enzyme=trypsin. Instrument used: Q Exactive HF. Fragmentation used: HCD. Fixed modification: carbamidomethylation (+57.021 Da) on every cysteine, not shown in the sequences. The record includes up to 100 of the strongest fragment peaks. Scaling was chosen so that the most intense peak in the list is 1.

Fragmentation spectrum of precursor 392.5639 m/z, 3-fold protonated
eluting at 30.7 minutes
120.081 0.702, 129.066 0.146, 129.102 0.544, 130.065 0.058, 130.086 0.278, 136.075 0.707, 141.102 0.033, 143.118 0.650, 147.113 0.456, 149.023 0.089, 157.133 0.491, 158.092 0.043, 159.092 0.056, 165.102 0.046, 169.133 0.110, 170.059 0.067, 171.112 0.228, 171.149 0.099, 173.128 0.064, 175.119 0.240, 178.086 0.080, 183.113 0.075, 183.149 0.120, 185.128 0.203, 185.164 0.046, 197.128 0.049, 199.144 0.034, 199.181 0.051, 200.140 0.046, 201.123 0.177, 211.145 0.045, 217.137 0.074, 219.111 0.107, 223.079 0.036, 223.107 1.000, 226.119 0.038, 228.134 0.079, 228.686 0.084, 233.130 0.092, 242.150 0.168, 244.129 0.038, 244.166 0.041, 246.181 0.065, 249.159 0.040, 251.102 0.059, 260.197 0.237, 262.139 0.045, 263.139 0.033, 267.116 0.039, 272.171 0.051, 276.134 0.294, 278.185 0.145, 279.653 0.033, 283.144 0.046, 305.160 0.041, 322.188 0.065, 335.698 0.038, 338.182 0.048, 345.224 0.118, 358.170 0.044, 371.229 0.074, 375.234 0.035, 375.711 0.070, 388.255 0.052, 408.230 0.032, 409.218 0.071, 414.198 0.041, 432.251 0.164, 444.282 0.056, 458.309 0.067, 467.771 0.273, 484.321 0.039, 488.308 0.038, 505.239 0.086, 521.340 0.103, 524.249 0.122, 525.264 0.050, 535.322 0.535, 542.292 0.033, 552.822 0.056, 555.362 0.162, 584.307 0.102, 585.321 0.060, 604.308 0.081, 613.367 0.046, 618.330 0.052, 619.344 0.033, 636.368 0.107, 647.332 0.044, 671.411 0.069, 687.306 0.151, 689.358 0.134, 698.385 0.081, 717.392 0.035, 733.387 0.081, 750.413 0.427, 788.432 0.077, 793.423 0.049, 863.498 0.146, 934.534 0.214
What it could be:
1. AGIALNDKFVK (99%)
Elemental formula: C54H90N14O15 | Theoretical neutral mass: 1174.6710 Da | Precursor error: -1.0 ppm | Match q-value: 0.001 | Observed mass: 1174.670 Da | Stretches of unproven order: none
Fragment ions:
m/z 120.081: F immonium
m/z 129.066: b2
m/z 129.102: y1-H2O
m/z 130.086: y1-NH3
m/z 147.113: y1
m/z 197.128: y3^2+
m/z 242.150: b3
m/z 246.181: y2
m/z 358.170: NDK internal
m/z 375.711: y6^2+
m/z 414.198: ALND internal
m/z 432.251: y7^2+
m/z 467.771: y8^2+
m/z 505.239: NDKF internal
m/z 521.340: y4
m/z 552.822: y10^2+
m/z 619.344: y5-NH3
m/z 636.368: y5
m/z 733.387: y6-NH3
m/z 750.413: y6
m/z 863.498: y7
m/z 934.534: y8